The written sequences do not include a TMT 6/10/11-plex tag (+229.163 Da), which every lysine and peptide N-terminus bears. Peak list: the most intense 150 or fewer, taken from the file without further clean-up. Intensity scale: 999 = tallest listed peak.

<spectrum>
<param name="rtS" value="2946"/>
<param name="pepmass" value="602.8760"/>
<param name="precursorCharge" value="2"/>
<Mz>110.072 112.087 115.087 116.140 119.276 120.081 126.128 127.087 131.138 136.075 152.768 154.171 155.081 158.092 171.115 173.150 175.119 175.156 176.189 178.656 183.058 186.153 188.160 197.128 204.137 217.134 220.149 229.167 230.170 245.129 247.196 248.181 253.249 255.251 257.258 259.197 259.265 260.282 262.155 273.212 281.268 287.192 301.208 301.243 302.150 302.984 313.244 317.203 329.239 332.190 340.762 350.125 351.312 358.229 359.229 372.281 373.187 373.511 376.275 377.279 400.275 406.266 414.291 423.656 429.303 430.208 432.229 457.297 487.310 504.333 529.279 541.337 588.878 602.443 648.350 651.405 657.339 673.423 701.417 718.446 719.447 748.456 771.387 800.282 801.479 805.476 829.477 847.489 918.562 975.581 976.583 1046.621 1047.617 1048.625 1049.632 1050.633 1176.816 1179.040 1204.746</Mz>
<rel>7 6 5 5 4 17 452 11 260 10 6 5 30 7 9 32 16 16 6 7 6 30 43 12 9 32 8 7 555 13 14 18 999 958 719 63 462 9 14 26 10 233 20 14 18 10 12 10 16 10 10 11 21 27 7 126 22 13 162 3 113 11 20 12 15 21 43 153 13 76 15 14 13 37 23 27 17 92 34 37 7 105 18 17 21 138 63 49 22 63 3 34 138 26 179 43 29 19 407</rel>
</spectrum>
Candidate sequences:
1. GLGPFQK - very high
Formula: C51[13C]8H95N11[15N]2O13
Precursor mass error: -0.6 ppm
Cleavages seen: 6 of 6
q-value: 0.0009
Precursor neutral mass: 1203.737 Da
Order not shown by the fragments: none
Fragment annotation: 120.081 [imm F]; 126.128 [tag reporter]; 131.138 [tag reporter]; 230.170 [tag ion]; 259.197 [a1]; 287.192 [b1]; 372.281 [a2]; 376.275 [y1]; 377.279 [y1 M+1]; 400.275 [b2]; 429.303 [a3]; 457.297 [b3]; 487.310 [y2-NH3]; 504.333 [y2]; 651.405 [y3]; 673.423 [a5]; 701.417 [b5]; 748.456 [y4]; 801.479 [a6]; 805.476 [y5]; 829.477 [b6]; 918.562 [y6]; 1204.746 [precursor]

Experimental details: Material from Lathyrus oleraceus subsp. oleraceus was analysed. The sample: material: seed protein isolate. Proteolysis: trypsin. MS instrument: Q Exactive.